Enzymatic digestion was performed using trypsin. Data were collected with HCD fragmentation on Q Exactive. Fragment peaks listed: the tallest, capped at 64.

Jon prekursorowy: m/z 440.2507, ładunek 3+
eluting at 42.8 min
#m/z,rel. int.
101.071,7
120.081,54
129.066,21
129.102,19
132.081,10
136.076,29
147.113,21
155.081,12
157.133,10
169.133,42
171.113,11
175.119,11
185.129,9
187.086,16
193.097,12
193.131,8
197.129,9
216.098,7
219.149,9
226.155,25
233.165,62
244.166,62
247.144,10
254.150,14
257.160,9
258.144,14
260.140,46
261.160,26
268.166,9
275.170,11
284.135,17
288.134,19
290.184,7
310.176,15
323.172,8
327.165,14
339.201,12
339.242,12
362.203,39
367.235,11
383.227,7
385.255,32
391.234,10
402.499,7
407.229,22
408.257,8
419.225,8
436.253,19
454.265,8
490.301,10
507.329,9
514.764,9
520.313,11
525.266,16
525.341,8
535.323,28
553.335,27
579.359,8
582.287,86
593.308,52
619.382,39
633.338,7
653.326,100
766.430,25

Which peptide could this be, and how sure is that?
- LGPVSVIAGYSQK [confident, 99%]

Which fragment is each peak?
m/z 101.071: imm. Q
m/z 129.102: y1-H2O
m/z 136.076: imm. Y
m/z 147.113: y1
m/z 171.113: b2
m/z 254.150: int. GPV
m/z 257.160: y2-H2O
m/z 258.144: y2-NH3
m/z 268.166: b3
m/z 275.170: y2
m/z 327.165: y6(2+)
m/z 339.242: a4
m/z 362.203: y3
m/z 367.235: b4
m/z 383.227: int. PVSV
m/z 436.253: b5-H2O
m/z 454.265: b5
m/z 525.266: y4
m/z 525.341: a6
m/z 535.323: b6-H2O
m/z 553.335: b6
m/z 582.287: y5
m/z 653.326: y6

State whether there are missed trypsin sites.
The peptide contains none.